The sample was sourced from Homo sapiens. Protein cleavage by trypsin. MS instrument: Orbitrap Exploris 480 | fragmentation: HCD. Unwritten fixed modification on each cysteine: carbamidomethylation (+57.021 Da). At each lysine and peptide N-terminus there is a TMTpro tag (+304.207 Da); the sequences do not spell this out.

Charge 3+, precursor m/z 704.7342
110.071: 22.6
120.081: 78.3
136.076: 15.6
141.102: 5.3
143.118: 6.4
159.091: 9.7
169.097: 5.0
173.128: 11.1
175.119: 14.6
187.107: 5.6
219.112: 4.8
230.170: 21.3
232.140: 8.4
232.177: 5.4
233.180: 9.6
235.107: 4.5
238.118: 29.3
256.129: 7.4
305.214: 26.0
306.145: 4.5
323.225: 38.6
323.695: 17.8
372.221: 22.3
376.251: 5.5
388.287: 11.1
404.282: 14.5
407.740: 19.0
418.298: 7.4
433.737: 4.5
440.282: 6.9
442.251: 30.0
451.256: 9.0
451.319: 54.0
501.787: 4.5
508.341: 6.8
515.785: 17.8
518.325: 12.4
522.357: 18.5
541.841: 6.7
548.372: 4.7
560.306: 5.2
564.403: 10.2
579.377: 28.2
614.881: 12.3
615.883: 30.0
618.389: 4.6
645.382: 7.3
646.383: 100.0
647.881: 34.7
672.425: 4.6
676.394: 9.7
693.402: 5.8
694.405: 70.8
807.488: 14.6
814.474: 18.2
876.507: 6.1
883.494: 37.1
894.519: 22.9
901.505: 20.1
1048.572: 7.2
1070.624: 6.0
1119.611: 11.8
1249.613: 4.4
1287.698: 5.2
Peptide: VNQPASFAVSLN[Deamidated]GAK
Probability: 99%
Modifications: deamidation on N12
Theoretical neutral mass: 2111.1872 Da
Mass error: -3.0 ppm
Intensity explained: 58%
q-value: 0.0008
Taxon: Homo sapiens
Measured neutral mass: 2111.181 Da
Stretches of unproven order: P4-A5
Annotated peaks: 120.081: F immonium; 141.102: PA-28 internal; 169.097: PA internal; 187.107: VS internal; 219.112: FA internal; 235.107: SF internal; 238.118: PAS-18 internal; 256.129: PAS internal; 305.214: tag ion; 306.145: ASF internal; 404.282: b_1; 451.319: y_1; 518.325: b_2; 522.357: y_2; 579.377: y_3; 618.389: a_3; 646.383: b_3; 676.394: y_4-18; 694.405: y_4; 807.488: y_5; 814.474: b_5; 876.507: y_6-18; 883.494: b_6-18; 894.519: y_6; 901.505: b_6; 1048.572: b_7; 1119.611: b_8; 1287.698: b_10-18